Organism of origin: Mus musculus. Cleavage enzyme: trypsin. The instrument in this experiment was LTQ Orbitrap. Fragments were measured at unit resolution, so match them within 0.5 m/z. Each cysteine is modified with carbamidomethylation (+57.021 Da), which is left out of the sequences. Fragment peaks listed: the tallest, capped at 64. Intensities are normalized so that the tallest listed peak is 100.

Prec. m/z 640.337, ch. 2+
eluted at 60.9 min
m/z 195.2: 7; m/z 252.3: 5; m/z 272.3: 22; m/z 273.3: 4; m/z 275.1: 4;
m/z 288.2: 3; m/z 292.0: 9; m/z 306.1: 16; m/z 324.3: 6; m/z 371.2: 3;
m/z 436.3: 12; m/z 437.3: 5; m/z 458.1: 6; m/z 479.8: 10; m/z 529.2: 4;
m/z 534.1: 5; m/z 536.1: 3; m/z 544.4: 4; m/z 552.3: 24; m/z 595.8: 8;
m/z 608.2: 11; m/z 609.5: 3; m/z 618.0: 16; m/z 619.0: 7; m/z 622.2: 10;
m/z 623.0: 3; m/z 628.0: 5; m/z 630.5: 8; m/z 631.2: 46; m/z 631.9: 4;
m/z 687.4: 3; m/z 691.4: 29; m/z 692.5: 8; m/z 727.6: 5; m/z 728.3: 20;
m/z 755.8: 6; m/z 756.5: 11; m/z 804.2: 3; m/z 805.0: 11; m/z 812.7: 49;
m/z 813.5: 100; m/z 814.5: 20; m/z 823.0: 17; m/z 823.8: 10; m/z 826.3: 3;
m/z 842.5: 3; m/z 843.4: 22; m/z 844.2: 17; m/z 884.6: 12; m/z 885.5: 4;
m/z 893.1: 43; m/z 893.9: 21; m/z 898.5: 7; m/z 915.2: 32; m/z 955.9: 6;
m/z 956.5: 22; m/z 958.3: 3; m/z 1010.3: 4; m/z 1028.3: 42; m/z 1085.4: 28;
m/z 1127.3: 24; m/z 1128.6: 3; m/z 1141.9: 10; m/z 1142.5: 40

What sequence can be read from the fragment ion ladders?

With m/z 640.337 and charge 2+, the precursor has a neutral mass of 1278.659 Da.

y series, read from the C-terminus, starting from water plus a proton (19.018):
y 436.3: +417.3 = a gap that this step does not resolve
y 728.3: +292.0 = perhaps E + Y (order unknown)
y 843.4: +115.1 = D
y 956.5: +113.1 = L/I
y 1085.4: +128.9 = E
y 1142.5: +57.1 = G
Between the last y ion and the whole peptide (MH+): 137.2 = H

b-ion ladder, read starting at the N-terminus, from a single proton (1.007):
b2 195.2: +194.2 = perhaps G + H, or P + P (order unknown)
b 552.3: +357.1 = a gap that this step does not resolve
b 915.2: +362.9 = a gap that this step does not resolve
b 1028.3: +113.1 = L/I
b 1127.3: +99.0 = V
Delta mass, final b ion to full peptide (MH+ minus water): 134.4 = a gap that this step does not resolve

Joining the ladders at b 915.2 and y 436.3: 70.8 = A

These singly charged ions give only part of the sequence: HGELD[292.0 Da]ALV[134.4 Da]. L = Leu or Ile.

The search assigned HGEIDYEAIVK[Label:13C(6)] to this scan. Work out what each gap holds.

292.0 Da is YE, whose residues add up to 292.106.
134.4 Da is K[Label:13C(6)], whose residues add up to 134.115.
Whole peptide: calculated 1278.655 Da, measured 1278.659.

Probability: 0.99
Matched peaks:
m/z 195.2: b2
m/z 306.1: b3-H2O
m/z 436.3: y4
m/z 534.1: b5-H2O
m/z 552.3: b5
m/z 631.2: precursor-H2O++
m/z 728.3: y6
m/z 843.4: y7
m/z 915.2: b8
m/z 956.5: y8
m/z 1010.3: b9-H2O
m/z 1028.3: b9
m/z 1085.4: y9
m/z 1127.3: b10
m/z 1142.5: y10